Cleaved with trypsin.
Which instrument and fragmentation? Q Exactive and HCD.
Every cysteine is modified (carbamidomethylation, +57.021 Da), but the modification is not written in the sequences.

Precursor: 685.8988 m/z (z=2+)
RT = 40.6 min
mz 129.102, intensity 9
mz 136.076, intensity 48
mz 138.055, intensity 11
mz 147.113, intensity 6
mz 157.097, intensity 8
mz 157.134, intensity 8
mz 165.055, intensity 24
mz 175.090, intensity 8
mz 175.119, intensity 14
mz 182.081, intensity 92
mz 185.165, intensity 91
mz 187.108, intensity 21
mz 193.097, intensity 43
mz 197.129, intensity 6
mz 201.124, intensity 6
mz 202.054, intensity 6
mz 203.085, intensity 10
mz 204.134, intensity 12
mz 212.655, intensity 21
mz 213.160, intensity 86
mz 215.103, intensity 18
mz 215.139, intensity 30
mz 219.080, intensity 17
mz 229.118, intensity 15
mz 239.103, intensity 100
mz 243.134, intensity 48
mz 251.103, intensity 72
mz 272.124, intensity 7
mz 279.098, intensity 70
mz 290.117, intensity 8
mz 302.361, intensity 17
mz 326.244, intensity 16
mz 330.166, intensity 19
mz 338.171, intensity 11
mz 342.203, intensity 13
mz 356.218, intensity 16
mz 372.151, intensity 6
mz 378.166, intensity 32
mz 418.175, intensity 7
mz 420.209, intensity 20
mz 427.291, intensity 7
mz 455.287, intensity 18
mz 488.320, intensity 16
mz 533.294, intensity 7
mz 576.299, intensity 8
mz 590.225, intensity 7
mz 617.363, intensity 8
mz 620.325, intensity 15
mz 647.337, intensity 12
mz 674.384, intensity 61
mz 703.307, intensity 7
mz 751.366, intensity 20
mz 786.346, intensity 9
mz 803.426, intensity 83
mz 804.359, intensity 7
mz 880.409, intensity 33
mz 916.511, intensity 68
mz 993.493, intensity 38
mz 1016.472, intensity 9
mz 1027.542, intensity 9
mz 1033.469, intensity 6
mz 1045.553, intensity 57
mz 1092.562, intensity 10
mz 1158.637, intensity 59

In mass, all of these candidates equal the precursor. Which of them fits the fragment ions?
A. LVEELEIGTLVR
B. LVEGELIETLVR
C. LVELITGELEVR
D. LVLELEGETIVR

Candidate D, LVLELEGETIVR.

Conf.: secure
Explained peaks:
175.119	y1
488.320	y4
617.363	y5
674.384	y6
803.426	y7
916.511	y8
1045.553	y9
1158.637	y10
213.160	b2
326.244	b3
455.287	b4
1027.542	y9-H2O
185.165	a2
427.291	a4
342.203	int. VLE
356.218	int. LEL
Another precursor seems to contribute: DYVIEMSLSEGK (2+, m/z 685.83): y1 147.113, y2 204.134, b2 279.098, b3 378.166, y4 420.209, y5 533.294, y6 620.325, y7 751.366, y8 880.409, y9 993.493, y10 1092.562